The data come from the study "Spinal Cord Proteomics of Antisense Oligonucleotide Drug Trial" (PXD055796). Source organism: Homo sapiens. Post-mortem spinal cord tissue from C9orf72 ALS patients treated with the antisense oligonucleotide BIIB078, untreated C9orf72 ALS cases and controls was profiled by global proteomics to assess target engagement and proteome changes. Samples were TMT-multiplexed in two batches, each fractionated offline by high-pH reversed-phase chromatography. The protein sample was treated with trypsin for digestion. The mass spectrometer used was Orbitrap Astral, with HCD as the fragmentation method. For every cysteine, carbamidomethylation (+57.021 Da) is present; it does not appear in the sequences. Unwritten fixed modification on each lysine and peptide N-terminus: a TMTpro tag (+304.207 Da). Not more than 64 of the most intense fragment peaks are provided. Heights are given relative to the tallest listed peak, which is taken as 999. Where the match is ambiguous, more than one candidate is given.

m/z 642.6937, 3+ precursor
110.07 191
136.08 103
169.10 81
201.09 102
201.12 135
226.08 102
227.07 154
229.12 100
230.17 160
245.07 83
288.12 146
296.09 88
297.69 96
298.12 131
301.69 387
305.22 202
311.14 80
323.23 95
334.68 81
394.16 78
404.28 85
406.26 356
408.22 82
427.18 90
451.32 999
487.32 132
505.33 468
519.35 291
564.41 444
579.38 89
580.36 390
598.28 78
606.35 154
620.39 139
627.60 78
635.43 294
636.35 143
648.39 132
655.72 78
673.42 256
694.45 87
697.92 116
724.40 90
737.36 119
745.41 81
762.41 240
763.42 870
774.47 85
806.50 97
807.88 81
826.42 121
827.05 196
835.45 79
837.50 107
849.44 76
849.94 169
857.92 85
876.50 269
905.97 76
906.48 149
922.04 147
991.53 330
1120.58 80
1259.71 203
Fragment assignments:
451.32 y1
564.41 y2
806.50 y4
406.26 b1
519.35 b2
648.39 b3
763.42 b4
876.50 b5
991.53 b6
1120.58 b7
305.22 whole tag
Best candidate: TIEDLDENQLK
Probability: 99%
Modifications: only the fixed ones | Calculated mass: 1925.0603 Da | Share of listed intensity explained: 36% | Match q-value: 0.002 | Species: Homo sapiens | Precursor neutral mass: 1925.059 Da | Order not fixed by the main ion series: N8-Q9